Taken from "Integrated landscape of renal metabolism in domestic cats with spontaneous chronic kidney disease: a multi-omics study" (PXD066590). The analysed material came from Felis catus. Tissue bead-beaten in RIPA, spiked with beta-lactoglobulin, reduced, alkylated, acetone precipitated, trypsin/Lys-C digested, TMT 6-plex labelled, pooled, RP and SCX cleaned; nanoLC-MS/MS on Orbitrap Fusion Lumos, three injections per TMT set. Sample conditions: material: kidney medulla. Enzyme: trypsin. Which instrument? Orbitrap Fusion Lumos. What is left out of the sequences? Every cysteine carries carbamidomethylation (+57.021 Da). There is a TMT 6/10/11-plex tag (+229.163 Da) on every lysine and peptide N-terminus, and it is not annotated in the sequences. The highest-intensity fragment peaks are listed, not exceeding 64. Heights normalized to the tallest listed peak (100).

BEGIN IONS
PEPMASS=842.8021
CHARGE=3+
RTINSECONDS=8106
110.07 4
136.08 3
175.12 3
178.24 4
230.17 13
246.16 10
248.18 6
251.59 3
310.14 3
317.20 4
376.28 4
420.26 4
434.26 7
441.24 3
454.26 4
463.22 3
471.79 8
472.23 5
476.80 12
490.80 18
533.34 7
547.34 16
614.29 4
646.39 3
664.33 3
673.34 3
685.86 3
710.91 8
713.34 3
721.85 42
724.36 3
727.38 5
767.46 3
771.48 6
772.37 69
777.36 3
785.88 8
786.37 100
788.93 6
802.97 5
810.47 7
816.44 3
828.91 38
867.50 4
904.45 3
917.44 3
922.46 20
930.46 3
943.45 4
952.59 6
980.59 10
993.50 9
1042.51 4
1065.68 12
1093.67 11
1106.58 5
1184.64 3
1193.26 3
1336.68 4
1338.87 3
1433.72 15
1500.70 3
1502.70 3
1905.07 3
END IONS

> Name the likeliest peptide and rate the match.
GRPVPMLIPTELAPTYSLDAR - firm, 99%

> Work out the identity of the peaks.
175.12 [y1] | 246.16 [y2] | 724.36 [y6] | 922.46 [y8] | 993.50 [y9] | 1106.58 [y10] | 1336.68 [y12] | 1433.72 [y13] | 867.50 [b6] | 434.26 [b6^2+] | 980.59 [b7] | 490.80 [b7^2+] | 1093.67 [b8] | 547.34 [b8^2+] | 646.39 [b10^2+] | 710.91 [b11^2+] | 767.46 [b12^2+] | 802.97 [b13^2+] | 904.45 [y8-H2O] | 952.59 [a7] | 1065.68 [a8] | 441.24 [int IPTE] | 136.08 [immonium Y] | 230.17 [whole tag]